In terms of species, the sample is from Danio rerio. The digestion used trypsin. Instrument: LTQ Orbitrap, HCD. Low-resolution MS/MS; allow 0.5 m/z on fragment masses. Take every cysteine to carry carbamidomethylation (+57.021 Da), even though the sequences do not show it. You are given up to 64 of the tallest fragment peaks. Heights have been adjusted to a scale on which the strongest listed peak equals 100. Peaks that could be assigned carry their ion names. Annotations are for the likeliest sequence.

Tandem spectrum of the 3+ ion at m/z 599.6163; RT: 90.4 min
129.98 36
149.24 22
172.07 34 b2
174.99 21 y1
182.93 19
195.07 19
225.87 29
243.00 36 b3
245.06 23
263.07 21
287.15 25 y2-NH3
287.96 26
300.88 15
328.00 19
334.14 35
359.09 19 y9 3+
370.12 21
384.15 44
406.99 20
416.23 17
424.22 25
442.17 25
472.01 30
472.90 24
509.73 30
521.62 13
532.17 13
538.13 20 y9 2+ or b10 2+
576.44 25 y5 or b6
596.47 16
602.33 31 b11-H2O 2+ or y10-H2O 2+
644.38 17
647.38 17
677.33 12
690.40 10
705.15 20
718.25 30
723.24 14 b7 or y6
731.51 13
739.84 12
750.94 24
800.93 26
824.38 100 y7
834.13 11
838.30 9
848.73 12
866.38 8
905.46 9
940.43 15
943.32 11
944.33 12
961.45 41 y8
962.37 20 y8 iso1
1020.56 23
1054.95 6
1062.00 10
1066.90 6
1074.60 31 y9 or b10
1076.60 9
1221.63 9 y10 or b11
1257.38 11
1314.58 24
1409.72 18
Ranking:
  NGAFADFIHTFANSER, probability 0.99
Mods: none
Monoisotopic mass: 1795.8278 Da
Error: -0.4 ppm
Intensity explained: 32%
Protein's organism: Danio rerio
Neutral mass: 1795.827 Da
Residues whose order the peaks leave open: N1-G2, F4-F7, T10-E15